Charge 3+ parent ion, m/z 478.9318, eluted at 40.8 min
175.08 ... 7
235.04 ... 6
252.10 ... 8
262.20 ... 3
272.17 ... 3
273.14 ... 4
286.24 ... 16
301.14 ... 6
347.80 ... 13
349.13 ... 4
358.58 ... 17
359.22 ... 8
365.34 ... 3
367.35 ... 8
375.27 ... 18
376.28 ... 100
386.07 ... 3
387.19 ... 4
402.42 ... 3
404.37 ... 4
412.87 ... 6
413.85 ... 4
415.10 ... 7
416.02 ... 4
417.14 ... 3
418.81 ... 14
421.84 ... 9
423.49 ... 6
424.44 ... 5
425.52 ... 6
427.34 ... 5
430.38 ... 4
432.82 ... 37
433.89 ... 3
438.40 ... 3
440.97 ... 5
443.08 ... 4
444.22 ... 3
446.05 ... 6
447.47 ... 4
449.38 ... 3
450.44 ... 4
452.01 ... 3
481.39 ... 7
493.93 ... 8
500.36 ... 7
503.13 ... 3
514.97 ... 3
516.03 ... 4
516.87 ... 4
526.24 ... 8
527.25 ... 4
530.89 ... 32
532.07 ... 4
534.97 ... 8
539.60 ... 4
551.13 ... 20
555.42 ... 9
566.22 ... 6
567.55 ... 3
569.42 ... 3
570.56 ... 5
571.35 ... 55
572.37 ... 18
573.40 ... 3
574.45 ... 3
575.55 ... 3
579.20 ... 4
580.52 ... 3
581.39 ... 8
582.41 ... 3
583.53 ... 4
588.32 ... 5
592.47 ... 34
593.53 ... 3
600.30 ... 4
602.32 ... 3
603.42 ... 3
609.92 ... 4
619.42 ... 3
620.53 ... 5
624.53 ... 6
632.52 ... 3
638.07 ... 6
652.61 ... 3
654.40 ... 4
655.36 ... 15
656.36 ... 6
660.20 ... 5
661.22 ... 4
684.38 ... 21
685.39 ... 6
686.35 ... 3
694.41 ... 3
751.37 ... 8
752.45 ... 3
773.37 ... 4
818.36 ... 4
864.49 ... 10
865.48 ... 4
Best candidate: ADLRDYRGTLVR
Assignment confidence: 90%
Precursor mass error: -0.2 ppm | Explained intensity: 24% | Bonds covered: 3 of 11 | Observed mass: 1433.774 Da
Annotation: 571.35 b5 | 432.82 y7++ | 684.38 y6-NH3 | 572.37 b5 isotope | 358.58 b6-H2O++ | 286.24 b5++ | 864.49 y7 | 175.08 y1 | 685.39 y6-NH3 isotope | 865.48 y7 isotope | 387.19 y3

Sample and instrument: Proteins were digested with trypsin. These are CID spectra. Low-resolution MS/MS; allow 0.5 m/z on fragment masses.